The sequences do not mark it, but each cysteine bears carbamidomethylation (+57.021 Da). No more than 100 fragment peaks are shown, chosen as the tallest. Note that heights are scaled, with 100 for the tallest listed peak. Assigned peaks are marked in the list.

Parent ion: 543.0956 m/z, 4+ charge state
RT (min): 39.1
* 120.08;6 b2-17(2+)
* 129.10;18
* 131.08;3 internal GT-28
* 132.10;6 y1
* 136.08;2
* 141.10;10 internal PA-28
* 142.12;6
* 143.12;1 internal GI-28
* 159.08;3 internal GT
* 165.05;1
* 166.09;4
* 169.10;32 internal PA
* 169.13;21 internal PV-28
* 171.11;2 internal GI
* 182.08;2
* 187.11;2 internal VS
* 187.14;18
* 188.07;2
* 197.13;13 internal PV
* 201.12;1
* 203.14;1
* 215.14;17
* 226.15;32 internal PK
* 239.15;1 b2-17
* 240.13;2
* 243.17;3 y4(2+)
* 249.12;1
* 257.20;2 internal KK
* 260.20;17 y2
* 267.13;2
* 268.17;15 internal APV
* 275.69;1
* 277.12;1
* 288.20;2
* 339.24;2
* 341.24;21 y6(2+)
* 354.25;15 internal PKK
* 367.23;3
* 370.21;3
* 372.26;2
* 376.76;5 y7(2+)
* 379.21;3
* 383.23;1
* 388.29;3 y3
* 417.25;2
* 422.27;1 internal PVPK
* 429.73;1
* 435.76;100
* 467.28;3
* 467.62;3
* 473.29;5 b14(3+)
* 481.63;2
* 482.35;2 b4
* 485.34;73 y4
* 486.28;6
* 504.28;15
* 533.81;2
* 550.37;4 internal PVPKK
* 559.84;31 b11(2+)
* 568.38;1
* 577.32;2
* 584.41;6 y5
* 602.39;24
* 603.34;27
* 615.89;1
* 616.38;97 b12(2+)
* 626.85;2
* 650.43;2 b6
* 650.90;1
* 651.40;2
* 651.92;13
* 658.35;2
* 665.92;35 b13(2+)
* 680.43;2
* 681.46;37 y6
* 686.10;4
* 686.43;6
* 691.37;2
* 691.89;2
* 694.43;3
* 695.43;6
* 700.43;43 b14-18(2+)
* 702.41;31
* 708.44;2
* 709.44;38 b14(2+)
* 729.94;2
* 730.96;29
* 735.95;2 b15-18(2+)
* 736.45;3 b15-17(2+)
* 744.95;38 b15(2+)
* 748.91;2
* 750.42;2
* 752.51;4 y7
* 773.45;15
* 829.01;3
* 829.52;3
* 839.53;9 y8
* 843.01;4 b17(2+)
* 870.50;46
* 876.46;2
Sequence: VRLIPAPRGTGIVSAPVPKKL, probability 99%
Modified residues: none
Cleavages seen: 12 of 20
Neutral mass: 2168.353 Da
Residues the ladder does not order: V1-I4, P5-A6, P7-G11

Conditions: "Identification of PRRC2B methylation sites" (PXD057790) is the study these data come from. Sample organism: Homo sapiens. The sample: strain: HEK 293T; extract: chymotrypsin digest. Cleaved with chymotrypsin. For these measurements the instrument was Q Exactive and fragmentation was done by HCD.